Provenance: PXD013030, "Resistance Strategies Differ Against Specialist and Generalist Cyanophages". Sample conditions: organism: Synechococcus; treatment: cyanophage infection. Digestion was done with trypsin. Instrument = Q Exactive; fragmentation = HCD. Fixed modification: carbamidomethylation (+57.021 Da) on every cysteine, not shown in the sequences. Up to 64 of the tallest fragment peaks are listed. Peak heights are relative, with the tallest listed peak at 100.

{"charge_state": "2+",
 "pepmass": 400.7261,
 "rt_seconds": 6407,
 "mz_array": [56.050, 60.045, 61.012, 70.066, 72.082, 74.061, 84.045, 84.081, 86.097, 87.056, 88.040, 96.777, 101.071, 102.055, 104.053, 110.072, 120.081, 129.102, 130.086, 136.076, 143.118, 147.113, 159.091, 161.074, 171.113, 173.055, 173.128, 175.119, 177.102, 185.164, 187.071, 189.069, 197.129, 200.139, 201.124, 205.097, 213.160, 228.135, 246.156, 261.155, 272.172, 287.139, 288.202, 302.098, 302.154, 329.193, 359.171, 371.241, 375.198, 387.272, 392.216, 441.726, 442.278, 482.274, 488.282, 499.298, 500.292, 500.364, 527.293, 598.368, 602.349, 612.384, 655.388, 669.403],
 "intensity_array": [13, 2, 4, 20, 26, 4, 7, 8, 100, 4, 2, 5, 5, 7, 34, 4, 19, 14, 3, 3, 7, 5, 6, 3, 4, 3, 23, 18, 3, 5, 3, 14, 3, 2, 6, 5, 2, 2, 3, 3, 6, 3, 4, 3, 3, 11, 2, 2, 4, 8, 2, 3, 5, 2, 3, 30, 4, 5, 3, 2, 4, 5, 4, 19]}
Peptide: MGLGIGPR (50%) / MGIGIGPR (50%)
Mass alone cannot separate the I and L versions.
Measured neutral mass: 799.438 Da
Fragment matches for the leading candidate: imm(L/I) at 86.097, imm(M) at 104.053, y5 at 499.298, imm(P) at 70.066, y7 at 669.403, y1 at 175.119, b2 at 189.069, y3 at 329.193, internal GL-28 at 143.118, y2 at 272.172, y6 at 612.384, y4 at 442.278, internal GL at 171.113, a2 at 161.074, b3 at 302.154, prec-17^2+ at 392.216, internal GLG at 228.135, b4 at 359.171, y5-17 at 482.274